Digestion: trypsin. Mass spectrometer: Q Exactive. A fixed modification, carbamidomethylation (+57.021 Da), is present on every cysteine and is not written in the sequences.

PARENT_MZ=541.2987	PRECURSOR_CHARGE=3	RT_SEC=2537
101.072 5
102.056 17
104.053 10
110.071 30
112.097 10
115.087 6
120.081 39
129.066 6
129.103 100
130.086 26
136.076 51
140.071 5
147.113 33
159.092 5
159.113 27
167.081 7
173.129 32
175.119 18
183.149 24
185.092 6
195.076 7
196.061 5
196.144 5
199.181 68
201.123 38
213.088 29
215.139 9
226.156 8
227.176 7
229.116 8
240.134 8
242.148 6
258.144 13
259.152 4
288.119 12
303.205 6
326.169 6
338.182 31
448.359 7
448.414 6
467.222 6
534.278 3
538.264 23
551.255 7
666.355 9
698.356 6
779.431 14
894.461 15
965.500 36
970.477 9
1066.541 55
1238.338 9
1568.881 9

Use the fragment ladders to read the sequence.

The precursor ion (m/z 541.2987, charge 3+) has a neutral mass of 1620.874 Da.

Series: y; read from: C-terminus; start: water plus a proton (19.018):
y1 175.119: +156.101 = R
y2 338.182: +163.063 = Y
y3 467.222: +129.040 = E
y4 538.264: +71.042 = A
y5 666.355: +128.091 = K
y6 779.431: +113.076 = L/I
y7 894.461: +115.030 = D
y8 965.500: +71.039 = A
y9 1066.541: +101.041 = T
Subtract the last y ion from the whole peptide (MH+): 555.34 = a gap of unknown composition

Sequence with mass gaps: <gap 555.34>TADLKAEYR. Any L could be I.

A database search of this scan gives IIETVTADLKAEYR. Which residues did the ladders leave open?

IIETV weighs 555.327, for the gap of 555.34.
Its calculated mass is 1620.872 Da, and the precursor gives 1620.874.

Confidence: 99%
Identified fragments:
175.119  y1
338.182  y2
467.222  y3
538.264  y4
666.355  y5
779.431  y6
894.461  y7
965.500  y8
1066.541  y9
698.356  y12(2+)
227.176  b2
199.181  a2
288.119  int TAD
102.056  imm(E)
136.076  imm(Y)